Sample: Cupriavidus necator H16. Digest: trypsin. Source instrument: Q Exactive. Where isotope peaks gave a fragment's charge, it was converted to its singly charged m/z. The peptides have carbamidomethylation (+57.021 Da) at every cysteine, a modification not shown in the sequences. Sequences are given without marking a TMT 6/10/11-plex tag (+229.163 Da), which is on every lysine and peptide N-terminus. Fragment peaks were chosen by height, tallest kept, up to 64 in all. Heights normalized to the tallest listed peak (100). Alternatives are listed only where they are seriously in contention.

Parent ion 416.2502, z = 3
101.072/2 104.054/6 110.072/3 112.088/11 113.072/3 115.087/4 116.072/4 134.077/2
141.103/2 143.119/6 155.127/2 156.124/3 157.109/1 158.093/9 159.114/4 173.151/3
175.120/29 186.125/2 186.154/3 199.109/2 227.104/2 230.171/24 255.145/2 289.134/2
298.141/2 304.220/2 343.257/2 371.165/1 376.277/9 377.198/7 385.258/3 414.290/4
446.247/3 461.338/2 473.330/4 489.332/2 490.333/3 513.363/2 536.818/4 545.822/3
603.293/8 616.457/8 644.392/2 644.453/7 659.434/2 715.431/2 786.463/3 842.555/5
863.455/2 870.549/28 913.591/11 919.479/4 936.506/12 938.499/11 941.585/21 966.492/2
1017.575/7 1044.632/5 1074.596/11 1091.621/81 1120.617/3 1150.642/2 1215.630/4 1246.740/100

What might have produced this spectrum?
GKPEAMR (0.90)

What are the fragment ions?
imm. M 104.054, imm. R-NH3 112.088, y1-H2O 157.109, y1-NH3 158.093, y1 175.120, whole tag 230.171, y2-NH3 289.134, internal-PEA 298.141, y3 377.198, b6++ 536.818, y5 603.293, a2 616.457, b2 644.453, a4 842.555, b4 870.549, a5 913.591, b5 941.585, prec 1246.740